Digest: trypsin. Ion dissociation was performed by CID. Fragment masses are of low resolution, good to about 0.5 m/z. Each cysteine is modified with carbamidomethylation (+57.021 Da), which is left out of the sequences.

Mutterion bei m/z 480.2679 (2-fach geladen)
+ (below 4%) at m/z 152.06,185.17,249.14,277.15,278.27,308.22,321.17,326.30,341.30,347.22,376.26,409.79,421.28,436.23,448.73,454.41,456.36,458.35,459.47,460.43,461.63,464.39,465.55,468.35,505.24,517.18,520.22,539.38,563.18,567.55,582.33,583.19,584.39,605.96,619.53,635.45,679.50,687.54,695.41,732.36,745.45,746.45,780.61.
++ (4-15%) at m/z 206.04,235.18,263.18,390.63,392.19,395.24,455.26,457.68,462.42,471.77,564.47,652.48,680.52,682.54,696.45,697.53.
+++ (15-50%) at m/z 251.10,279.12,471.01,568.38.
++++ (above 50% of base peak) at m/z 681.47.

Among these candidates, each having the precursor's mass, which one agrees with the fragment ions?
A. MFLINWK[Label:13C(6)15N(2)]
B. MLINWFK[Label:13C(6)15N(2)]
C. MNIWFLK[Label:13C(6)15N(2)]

The peptide is MFLINWK[Label:13C(6)15N(2)] (A). The b and y ion matches total 8 for A, 1 for B and 0 for C.

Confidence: probable
Peak annotations: 681.47 (y5), 251.10 (a2), 279.12 (b2), 471.01 (parent-H2O++), 568.38 (y4), 455.26 (y3), 392.19 (b3), 682.54 (y5 M+1), 505.24 (b4), 456.36 (y3 M+1)